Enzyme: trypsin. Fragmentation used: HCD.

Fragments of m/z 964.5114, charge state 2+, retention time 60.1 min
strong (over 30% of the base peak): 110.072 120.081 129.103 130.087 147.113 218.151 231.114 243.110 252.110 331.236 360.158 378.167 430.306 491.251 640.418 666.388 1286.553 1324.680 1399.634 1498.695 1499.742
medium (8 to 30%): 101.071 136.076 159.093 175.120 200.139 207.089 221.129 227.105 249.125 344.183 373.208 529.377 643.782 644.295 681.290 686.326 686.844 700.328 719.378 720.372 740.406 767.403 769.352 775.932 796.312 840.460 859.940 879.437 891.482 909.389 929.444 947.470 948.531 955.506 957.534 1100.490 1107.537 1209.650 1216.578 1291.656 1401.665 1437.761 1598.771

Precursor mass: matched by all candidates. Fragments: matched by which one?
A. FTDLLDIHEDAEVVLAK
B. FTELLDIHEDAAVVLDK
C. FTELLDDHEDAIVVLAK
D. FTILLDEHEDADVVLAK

FTELLDDHEDAIVVLAK, labeled C. Matched b and y ions stand at 11 for A, 10 for B, 20 for C and 10 for D.

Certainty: very strong, 99%
Identified fragments:
ion	m/z
imm H	110.07
imm F	120.08
y1-H2O	129.10
y1-NH3	130.09
y1	147.11
y2-H2O	200.14
y2	218.15
a2	221.13
b2-H2O	231.11
b2	249.13
y3	331.24
internal TEL	344.18
b3-H2O	360.16
b3	378.17
y4	430.31
b4	491.25
y5	529.38
b11 2+	643.78
b12 2+	700.33
y13 2+	719.38
y14-NH3 2+	767.40
y14 2+	775.93
y15 2+	840.46
parent-H2O 2+	955.51
b9	1100.49
y11	1209.65
b11	1286.55
y12	1324.68
b12	1399.63
y13	1437.76
b13	1498.70